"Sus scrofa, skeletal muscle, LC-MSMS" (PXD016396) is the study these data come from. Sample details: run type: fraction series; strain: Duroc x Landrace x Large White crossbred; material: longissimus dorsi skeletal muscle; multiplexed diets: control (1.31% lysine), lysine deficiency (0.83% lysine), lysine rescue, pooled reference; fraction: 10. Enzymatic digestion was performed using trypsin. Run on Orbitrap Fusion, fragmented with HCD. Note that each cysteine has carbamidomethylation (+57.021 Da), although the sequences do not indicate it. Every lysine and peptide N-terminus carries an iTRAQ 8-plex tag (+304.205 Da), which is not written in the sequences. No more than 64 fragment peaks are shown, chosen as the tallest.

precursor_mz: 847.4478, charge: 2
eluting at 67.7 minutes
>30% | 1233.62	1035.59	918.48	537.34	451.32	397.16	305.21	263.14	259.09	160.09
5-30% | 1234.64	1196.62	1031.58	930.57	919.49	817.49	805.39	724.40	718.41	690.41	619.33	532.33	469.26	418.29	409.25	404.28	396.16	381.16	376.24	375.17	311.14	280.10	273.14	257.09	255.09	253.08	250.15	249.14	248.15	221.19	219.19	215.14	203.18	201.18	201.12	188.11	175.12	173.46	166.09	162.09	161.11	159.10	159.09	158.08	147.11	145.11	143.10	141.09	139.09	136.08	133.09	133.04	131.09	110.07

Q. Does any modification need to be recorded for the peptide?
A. Nope.

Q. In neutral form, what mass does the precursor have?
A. In daltons, 1692.881, from (m/z − 1.00728) × 2.

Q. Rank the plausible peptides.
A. AQDEGLLSDVVPF, almost certain

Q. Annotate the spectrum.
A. y1 (166.09), y2 (263.14), b1 (376.24), b3 (619.33), b5 (805.39), b6 (918.48), b7 (1031.58), b9 (1233.62)

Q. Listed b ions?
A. b1, b3, b5, b6, b7 and b9.

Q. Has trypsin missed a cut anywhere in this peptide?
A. None were missed.

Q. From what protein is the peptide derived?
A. Trifunctional enzyme subunit beta, mitochondrial (HADHB, A0A8D1ME30), residues 292 to 304 (other genes whose proteins hold it: 1).